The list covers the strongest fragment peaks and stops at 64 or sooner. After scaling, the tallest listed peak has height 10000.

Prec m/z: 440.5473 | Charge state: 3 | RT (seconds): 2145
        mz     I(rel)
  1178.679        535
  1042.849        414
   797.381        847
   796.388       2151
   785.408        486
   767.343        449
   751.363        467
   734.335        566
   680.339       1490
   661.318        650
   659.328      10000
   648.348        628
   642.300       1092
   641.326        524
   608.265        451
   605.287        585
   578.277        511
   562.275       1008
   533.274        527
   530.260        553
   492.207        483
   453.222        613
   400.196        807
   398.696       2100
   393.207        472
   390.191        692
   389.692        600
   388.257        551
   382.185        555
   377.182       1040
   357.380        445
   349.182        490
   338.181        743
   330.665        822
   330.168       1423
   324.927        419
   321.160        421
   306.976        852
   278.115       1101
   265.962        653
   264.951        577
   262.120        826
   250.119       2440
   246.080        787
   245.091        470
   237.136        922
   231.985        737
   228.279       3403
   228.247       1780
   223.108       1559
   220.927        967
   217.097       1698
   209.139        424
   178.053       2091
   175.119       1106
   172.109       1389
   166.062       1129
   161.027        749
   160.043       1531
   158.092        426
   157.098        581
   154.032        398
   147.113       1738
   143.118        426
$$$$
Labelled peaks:
175.119 → y1+ +R
338.181 → y2+ +Y
562.275 → y4+ +SH
659.328 → y5+ +P
330.168 → y5++
796.388 → y6+ +H
398.696 → y6++
262.120 → b2+ +FN
661.318 → b5+ +YVH
158.092 → y1-NH3+
321.160 → y2-NH3+
641.326 → y5-H2O+
642.300 → y5-NH3+
389.692 → y6-H2O++
578.277 → y9-NH3++
245.091 → b2-NH3+
377.182 → internal-NYV
400.196 → internal-YVH
Proposed sequence: FNYVHPSHYR, 99%
Calculated mass: 1318.6207 Da; Matched intensity: 38%; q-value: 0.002

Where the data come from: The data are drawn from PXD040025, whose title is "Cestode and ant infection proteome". Species: Temnothorax nylanderi. The study asks how the cestode Anomotaenia brevis changes its ant intermediate host Temnothorax nylanderi, which lives longer and changes behaviour and colour when infected. Haemolymph proteomes of infected ants and uninfected ants were compared to find parasite-secreted proteins and shifts in host proteins. The digestion used trypsin. Acquisition details: instrument Q Exactive HF, fragmentation HCD.